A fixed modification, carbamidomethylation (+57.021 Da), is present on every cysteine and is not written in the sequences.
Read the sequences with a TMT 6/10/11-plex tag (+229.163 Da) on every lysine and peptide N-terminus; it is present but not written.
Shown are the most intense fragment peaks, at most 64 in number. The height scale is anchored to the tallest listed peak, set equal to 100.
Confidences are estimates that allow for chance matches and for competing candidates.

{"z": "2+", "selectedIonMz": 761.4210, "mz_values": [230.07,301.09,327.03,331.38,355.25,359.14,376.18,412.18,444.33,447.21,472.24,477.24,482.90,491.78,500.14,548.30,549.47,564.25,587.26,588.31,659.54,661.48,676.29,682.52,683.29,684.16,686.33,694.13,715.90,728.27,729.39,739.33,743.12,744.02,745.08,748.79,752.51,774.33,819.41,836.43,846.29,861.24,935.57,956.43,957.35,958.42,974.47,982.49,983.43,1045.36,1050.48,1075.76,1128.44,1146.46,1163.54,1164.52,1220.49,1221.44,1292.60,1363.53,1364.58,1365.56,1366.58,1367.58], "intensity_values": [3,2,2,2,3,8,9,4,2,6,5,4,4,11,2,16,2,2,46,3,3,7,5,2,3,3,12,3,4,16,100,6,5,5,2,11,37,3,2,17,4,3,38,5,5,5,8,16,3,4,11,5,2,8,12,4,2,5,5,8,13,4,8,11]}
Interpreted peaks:
  376.18 y1
  444.33 a2
  447.21 y2
  472.24 b2
  548.30 y3
  549.47 y3 iso1
  587.26 b3
  588.31 b3 iso1
  676.29 y4
  686.33 b4
  752.51 precursor-H2O^2
  819.41 y5-NH3
  836.43 y5
  846.29 b5
  935.57 y6
  956.43 b6-H2O
  957.35 b6-NH3
  974.47 b6
  1050.48 y7
  1128.44 b8-H2O
  1146.46 b8
  1163.54 y8
  1164.52 y8 iso1
Best candidate: ELDVCQTAK
ID confidence: 0.99
Modifications: only the fixed ones | Molecular formula: C59[13C]8H114N14[15N]2O21S | Monoisotopic mass: 1520.8274 Da | Matched intensity: 45% | Bonds covered: 8 of 8 | Organism: Saccharomyces cerevisiae | Order not shown by the fragments: none

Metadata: The sample material stems from Saccharomyces cerevisiae. The sample: run type: fraction series; method: TMT 2-plex, multinotch SPS-MS3, Orbitrap Fusion; fraction: fraction 15. Expect fragment mass errors of up to 0.5 m/z.